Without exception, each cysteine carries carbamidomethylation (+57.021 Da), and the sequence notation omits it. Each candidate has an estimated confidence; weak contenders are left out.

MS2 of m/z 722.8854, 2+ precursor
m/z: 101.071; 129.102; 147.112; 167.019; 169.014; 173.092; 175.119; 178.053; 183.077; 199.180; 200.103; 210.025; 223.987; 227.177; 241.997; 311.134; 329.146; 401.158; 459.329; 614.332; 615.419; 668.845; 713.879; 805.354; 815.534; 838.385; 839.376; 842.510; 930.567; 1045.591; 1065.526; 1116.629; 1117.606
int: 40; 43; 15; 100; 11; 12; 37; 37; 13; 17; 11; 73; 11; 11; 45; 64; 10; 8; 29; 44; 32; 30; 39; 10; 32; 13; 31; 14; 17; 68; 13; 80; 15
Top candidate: EAQADDSIGVALKK
Certainty: 99%
Monoisotopic mass: 1443.7569 Da
Precursor mass error: -0.5 ppm
Explained intensity: 54%
Backbone bonds with an ion: 7 of 13
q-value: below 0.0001
Protein: Xenobiotic reductase (xenB, Q9HW45)
Residues: 263-276
Precursor neutral mass: 1443.756 Da
Identified fragments:
147.112	y1
459.329	y4
615.419	y6
815.534	y8
930.567	y9
1045.591	y10
1116.629	y11
329.146	b3
129.102	y1-H2O
614.332	y12-NH3 2+
183.077	b2-H2O
311.134	b3-H2O
173.092	a2
713.879	p-H2O 2+
200.103	internal-AQ
101.071	imm(Q)

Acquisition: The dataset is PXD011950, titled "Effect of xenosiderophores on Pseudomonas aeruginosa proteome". organism=Pseudomonas aeruginosa PAO1. Sample conditions: strain: PAO1; material: cell lysate; medium: iron-starvation medium. Digestion was done with trypsin. Measurements were performed with Q Exactive as the instrument.